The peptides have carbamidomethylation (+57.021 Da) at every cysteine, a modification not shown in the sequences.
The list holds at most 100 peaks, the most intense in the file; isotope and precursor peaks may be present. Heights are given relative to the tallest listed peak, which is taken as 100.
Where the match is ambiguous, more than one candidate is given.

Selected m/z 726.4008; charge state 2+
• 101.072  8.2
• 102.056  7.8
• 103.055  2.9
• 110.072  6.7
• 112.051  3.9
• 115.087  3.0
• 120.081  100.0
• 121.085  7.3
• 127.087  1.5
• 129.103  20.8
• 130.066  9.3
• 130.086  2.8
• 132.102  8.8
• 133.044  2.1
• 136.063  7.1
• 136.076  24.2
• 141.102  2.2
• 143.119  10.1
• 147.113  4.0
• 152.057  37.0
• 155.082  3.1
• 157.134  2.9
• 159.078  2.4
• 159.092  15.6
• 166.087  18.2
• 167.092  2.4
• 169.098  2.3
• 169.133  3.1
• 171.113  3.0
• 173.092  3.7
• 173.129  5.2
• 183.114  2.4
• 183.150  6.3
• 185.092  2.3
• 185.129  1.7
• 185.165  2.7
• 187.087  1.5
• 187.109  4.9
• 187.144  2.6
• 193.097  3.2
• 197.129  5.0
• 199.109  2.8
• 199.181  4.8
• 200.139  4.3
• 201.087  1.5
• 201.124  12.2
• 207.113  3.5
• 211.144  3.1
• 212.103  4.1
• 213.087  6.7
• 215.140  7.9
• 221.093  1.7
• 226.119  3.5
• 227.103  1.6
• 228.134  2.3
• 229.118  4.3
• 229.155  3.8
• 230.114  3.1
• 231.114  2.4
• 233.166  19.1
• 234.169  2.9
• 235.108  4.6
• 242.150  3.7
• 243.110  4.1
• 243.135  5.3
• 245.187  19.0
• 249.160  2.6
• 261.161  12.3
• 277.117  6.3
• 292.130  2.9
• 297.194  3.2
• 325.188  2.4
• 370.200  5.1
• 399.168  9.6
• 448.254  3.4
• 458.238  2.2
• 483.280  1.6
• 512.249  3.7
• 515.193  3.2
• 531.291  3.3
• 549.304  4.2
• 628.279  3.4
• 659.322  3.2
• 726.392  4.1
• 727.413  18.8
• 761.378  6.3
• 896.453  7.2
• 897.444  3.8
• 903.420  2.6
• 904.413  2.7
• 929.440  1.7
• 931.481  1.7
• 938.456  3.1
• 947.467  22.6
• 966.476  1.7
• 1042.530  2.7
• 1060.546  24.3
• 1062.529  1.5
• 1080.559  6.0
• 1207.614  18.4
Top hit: KVGYTPDWIFLL, 99%
Modifications: none
Elemental formula: C73H106N14O17
Monoisotopic mass: 1450.7860 Da
Precursor mass error: +0.7 ppm
Explained intensity: 40%
Specificity: one end was not made by the enzyme
Peak labels: 120.081 = imm. F, 121.085 = imm. F isotope, 132.102 = y1, 136.076 = imm. Y, 159.092 = imm. W, 211.144 = b2-NH3, 245.187 = y2, 399.168 = internal PDW, 448.254 = b4, 512.249 = internal PDWI, 531.291 = b5-H2O, 549.304 = b5, 659.322 = internal PDWIF, 761.378 = b7, 947.467 = b8, 1042.530 = b9-H2O, 1060.546 = b9, 1207.614 = b10

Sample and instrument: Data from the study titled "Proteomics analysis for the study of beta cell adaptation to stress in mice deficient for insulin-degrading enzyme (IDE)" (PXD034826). The origin of the sample is Mus musculus. Conditions of this sample: strain: NOD; material: pancreatic islets. Proteins were cut into peptides with trypsin. The mass spectrometer used for acquisition was timsTOF. Fragment peaks have been charge-reduced to 1+ wherever their charge could be determined.